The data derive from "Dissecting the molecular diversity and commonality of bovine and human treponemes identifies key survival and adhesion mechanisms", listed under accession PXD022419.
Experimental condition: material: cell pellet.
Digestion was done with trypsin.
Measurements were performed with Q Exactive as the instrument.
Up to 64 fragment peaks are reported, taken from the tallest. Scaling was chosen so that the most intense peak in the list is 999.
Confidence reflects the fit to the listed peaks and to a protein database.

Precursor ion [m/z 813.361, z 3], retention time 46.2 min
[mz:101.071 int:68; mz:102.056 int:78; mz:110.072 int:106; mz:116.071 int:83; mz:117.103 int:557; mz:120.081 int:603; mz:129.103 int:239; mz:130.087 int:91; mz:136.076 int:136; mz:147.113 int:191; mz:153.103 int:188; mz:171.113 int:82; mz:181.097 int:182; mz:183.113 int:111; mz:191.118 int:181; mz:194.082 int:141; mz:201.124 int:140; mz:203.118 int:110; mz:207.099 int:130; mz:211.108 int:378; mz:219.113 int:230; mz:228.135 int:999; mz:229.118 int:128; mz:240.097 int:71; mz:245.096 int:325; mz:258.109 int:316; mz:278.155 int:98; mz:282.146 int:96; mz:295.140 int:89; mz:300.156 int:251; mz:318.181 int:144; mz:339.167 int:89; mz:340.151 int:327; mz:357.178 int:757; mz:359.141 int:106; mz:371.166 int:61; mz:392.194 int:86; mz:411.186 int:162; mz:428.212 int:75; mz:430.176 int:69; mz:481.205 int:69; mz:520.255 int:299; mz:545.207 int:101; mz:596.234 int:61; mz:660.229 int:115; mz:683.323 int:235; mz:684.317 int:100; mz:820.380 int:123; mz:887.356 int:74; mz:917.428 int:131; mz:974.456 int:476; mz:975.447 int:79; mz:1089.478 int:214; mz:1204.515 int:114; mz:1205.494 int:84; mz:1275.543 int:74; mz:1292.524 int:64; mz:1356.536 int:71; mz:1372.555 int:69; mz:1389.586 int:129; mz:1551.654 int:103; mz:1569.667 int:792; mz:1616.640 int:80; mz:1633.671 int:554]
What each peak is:
147.11,y1
278.16,y2
392.19,y3
520.26,y5
683.32,y6
820.38,y7
917.43,y8
974.46,y9
1089.48,y10
1204.52,y11
1275.54,y12
1389.59,y13
1633.67,y15
228.14,b2
357.18,b3
129.10,y1-H2O
130.09,y1-NH3
1372.56,y13-NH3
1616.64,y15-NH3
211.11,b2-NH3
339.17,b3-H2O
340.15,b3-NH3
171.11,int VA
191.12,int AF-CO
201.12,int EV-CO
219.11,int AF
229.12,int EV
240.10,int QE-H2O
245.10,int PM[Oxidation]
258.11,int QE
282.15,int EVA-H2O
300.16,int EVA
318.18,int VAF
359.14,int PM[Oxidation]N
428.21,int QEVA
430.18,int PM[Oxidation]NA
545.21,int PM[Oxidation]NAD
660.23,int PM[Oxidation]NADD
101.07,imm. Q
102.06,imm. E
110.07,imm. H
120.08,imm. F
136.08,imm. Y
Likeliest peptide: VQEVAFMPM[Oxidation]NADDGPHYGANMK (good); else VQEVAFM[Oxidation]PMNADDGPHYGANMK (speculative)
Formula: C104H156N28O34S3
Share of listed intensity explained: 73%
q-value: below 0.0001
Protein: 34 kDa membrane antigen (HMPREF9195_02240, A0AA87NND5)
Precursor neutral mass: 2437.061 Da
Stretches of unproven order: V1-Q2, V4-M7, P8-M9, G18-A19